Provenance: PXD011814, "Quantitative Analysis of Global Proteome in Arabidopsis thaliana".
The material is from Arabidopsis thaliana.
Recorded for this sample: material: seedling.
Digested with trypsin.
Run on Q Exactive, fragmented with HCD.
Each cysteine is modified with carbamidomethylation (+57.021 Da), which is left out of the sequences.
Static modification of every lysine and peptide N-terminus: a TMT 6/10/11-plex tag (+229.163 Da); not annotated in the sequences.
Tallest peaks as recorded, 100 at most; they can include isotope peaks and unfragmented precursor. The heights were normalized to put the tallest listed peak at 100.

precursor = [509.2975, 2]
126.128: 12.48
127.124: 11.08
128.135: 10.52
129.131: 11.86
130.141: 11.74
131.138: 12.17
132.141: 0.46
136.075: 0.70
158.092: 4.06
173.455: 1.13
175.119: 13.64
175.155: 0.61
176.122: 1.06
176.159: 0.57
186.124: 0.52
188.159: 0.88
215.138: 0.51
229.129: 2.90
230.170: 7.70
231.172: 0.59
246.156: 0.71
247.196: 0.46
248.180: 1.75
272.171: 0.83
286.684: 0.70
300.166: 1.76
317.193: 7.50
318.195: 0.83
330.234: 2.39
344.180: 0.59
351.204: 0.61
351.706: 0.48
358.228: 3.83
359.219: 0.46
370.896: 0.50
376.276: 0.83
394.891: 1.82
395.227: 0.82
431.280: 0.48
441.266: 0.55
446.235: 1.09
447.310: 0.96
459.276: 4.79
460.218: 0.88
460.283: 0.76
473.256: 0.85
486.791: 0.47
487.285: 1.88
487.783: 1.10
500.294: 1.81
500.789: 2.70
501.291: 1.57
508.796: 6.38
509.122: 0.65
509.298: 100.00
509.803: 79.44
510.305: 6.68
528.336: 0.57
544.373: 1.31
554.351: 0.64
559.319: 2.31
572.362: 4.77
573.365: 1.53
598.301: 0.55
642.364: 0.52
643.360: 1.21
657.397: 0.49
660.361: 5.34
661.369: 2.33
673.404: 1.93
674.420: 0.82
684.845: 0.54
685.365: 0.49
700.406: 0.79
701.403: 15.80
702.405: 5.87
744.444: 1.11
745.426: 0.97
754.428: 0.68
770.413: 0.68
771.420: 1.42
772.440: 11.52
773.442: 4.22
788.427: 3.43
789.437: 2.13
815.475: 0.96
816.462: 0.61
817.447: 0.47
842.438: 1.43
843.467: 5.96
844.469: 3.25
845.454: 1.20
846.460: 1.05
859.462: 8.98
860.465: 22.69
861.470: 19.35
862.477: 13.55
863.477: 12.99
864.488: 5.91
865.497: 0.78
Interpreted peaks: y1 175.12, y2 246.16, y3 317.19, y4 446.24, y5 559.32, y6 660.36, b1 358.23, b2 459.28, b3 572.36, b4 701.40, b5 772.44, y1-NH3 158.09, y2-NH3 229.13, y3-NH3 300.17, b2-H2O 441.27, b3-H2O 554.35, b5-H2O 754.43, a1 330.23, a2 431.28, a4 673.40, a5 744.44, p-H2O++ 500.29, p-NH3++ 500.79, p++ 509.30, int. TL 215.14, int. TLE 344.18, whole tag 230.17, reporter 126.13, reporter 127.12, reporter 128.14, reporter 129.13, reporter 130.14, reporter 131.14, reporter isotope 132.14, y1 isotope 176.12, whole tag isotope 231.17, y3 isotope 318.20, b2 isotope 460.28, p-NH3++ isotope 501.29, p++ isotope 509.80, p++ 2nd isotope 510.31, b3 isotope 573.37, y6 isotope 661.37, b4 isotope 702.41, b5 isotope 773.44
Shortlist:
* QTLEAAR (prob. 0.99)
PTMs: only the fixed ones | Calculated monoisotopic mass: 1016.5817 Da | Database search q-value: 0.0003 | Observed mass: 1016.580 Da